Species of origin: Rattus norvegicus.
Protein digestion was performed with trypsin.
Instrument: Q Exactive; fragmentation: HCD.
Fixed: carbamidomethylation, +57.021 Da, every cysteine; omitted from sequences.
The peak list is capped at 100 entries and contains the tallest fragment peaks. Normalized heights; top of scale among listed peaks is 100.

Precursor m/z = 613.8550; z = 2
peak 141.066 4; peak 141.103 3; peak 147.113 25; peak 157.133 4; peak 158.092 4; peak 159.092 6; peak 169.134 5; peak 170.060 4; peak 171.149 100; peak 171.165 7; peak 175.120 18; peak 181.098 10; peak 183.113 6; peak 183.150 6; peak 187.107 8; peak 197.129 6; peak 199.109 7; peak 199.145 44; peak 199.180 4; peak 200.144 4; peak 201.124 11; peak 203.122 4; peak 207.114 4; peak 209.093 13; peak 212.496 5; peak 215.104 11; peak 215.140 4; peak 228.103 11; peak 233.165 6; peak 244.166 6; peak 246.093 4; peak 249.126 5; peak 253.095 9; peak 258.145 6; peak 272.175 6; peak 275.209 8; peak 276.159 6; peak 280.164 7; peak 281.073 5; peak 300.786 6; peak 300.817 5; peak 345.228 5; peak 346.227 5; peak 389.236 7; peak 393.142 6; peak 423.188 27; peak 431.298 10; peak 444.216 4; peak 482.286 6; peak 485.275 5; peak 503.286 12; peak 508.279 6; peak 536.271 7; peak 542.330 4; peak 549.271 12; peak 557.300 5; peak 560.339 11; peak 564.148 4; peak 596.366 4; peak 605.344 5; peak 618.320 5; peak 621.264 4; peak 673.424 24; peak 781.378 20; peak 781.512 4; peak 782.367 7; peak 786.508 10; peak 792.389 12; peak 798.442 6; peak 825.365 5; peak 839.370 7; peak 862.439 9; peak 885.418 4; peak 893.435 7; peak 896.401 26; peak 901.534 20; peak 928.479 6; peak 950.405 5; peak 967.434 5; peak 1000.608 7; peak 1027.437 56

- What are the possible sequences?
  EPVDIIEGVKK
Reliability: 0.99

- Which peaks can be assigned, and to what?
  m/z 147.113: y1
m/z 199.109: a2
m/z 209.093: b2-H2O
m/z 275.209: y2
m/z 423.188: b4-H2O
m/z 431.298: y4
m/z 536.271: b5-H2O
m/z 542.330: y5-H2O
m/z 560.339: y5
m/z 605.344: precursor-NH3(2+)
m/z 673.424: y6
m/z 786.508: y7
m/z 901.534: y8
m/z 1000.608: y9

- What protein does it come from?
  Succinate--CoA ligase [ADP-forming] subunit beta, mitochondrial (Sucla2, A0A8I6A1U8), residues 208 to 218; it is shared, with other genes numbering 1.

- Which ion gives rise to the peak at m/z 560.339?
  m/z: 560.339 | Ion: y5 | Description: the last 5 residues (EGVKK), charge 1+

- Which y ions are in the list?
  y1, y2, y4, y5, y6, y7, y8 and y9.

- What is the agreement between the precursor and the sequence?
  Theoretical m/z 613.8532; mass error +3.0 ppm.